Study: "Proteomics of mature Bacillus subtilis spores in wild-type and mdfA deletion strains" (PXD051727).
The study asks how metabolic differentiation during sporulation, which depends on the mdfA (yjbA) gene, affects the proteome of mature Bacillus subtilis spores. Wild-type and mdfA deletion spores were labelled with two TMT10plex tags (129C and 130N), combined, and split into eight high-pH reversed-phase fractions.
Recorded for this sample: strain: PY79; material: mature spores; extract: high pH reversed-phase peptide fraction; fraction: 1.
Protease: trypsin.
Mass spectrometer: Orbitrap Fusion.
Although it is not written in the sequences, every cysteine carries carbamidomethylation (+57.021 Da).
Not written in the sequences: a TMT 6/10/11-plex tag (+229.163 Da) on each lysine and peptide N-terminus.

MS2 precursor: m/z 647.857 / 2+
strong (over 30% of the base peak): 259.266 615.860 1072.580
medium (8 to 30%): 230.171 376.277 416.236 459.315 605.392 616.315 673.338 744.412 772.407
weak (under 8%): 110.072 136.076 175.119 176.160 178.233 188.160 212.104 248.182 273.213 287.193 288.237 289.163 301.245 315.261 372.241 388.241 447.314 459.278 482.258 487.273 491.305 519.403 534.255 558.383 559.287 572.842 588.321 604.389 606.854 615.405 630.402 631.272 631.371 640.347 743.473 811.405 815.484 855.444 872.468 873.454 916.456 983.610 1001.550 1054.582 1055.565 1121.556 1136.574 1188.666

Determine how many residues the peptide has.
Number of residues: 8.

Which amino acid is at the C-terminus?
K (lysine).

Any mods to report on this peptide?
Yes, the peptide is modified: oxidation on M7.

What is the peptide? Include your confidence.
GEAEGVM(+15.99)K
Estimated probability: 99%

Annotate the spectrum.
615.860 (prec-CH4SO^2), 230.171 (whole tag), 744.412 (a(6)), 376.277 (y(1)), 673.338 (b(5)), 772.407 (b(6)), 416.236 (b(2)), 616.315 (b(4)), 459.315 (y(2)-CH4SO), 615.405 (y(4)-CH4SO), 588.321 (a(4)), 388.241 (a(2)), 487.273 (b(3)), 815.484 (y(6)-CH4SO), 855.444 (b(7)-CH4SO), 459.278 (a(3)), 287.193 (b(1)), 558.383 (y(3)-CH4SO)

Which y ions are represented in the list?
y1.